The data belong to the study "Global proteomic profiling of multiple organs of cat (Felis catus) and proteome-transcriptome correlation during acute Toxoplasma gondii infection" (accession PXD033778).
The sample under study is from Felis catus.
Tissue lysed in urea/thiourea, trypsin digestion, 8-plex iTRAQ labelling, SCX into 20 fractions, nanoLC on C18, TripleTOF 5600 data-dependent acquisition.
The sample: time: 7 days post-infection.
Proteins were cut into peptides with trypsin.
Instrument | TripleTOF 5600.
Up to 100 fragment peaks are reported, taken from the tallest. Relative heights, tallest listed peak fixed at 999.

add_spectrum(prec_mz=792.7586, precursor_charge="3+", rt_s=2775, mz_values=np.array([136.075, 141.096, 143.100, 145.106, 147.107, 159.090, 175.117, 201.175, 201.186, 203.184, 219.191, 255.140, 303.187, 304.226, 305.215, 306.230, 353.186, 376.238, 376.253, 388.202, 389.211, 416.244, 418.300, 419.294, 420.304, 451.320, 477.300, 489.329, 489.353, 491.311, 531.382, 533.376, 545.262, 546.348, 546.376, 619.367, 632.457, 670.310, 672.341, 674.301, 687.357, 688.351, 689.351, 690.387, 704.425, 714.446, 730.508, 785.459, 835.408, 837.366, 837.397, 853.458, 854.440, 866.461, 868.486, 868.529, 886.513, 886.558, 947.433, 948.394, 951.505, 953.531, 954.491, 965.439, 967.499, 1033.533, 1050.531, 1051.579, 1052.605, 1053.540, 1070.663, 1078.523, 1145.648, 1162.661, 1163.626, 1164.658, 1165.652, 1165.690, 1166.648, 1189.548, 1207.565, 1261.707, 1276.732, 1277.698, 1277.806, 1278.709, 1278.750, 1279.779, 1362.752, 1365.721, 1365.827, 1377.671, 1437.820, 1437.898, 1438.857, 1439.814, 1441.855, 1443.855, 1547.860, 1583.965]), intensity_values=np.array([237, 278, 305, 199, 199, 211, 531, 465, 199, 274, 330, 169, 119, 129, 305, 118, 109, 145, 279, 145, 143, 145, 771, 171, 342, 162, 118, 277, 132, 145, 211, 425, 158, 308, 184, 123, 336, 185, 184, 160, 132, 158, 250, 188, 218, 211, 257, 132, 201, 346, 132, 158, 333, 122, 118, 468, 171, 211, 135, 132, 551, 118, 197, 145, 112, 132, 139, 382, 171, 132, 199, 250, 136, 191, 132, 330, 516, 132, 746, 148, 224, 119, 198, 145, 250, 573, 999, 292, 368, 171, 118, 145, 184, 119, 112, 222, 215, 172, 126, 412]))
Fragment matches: 175.117 (y1 +R) | 545.262 (y5) | 674.301 (y6 +E) | 837.366 (y7 +Y) | 965.439 (y8 +Q) | 1078.523 (y9 +L) | 1207.565 (y10 +E) | 1377.671 (y12 +AV) | 376.253 (b1 +[+304.2054]-A) | 489.329 (b2 +L) | 546.348 (b3 +G) | 714.446 (b5 +PA) | 886.513 (b7 +AT) | 1070.663 (b9 +IA) | 947.433 (y8-H2O) | 948.394 (y8-NH3) | 1189.548 (y10-H2O) | 868.529 (b7-H2O) | 136.075 (imm. Y)
Likeliest peptide: [+304.2054]-ALGPAATIAVELQYEEGSPR
Assignment confidence: very high, 99%
Molecular formula: C98[13C]7H170N27[15N]O34 | Intensity explained: 19% | Bond coverage: 14 of 19 | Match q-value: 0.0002 | Organism: Felis catus